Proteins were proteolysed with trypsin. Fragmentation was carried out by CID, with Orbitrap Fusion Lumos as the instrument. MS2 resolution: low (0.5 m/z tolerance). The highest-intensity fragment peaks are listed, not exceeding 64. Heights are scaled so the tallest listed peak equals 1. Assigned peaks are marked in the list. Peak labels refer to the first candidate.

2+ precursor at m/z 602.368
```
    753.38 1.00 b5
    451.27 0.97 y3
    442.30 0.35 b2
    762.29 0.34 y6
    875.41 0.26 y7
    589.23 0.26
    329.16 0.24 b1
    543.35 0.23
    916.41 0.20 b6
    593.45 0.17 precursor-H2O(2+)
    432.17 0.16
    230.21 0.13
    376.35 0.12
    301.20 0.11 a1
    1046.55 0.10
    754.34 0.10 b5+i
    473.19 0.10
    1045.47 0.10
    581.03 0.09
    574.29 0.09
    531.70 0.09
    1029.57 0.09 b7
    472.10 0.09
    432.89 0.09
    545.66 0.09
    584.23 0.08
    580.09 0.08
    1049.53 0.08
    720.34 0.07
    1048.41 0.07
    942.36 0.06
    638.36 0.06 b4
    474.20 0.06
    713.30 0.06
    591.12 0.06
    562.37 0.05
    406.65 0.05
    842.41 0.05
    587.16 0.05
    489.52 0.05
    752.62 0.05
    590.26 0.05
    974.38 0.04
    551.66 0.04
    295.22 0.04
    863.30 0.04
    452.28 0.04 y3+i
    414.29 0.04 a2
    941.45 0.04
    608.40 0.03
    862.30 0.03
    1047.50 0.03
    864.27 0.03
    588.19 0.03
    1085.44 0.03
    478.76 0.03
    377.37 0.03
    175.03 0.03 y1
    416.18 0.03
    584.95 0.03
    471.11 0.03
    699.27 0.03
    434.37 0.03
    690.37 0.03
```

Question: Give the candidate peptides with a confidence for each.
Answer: [TMT6plex]-VLPVDYLR
Certainty: 98%

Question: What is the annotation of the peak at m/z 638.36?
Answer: The identity of the m/z 638.36 peak is b4: the first 4 residues (VLPV), charge 1+.

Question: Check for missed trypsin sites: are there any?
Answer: Missed sites: 0.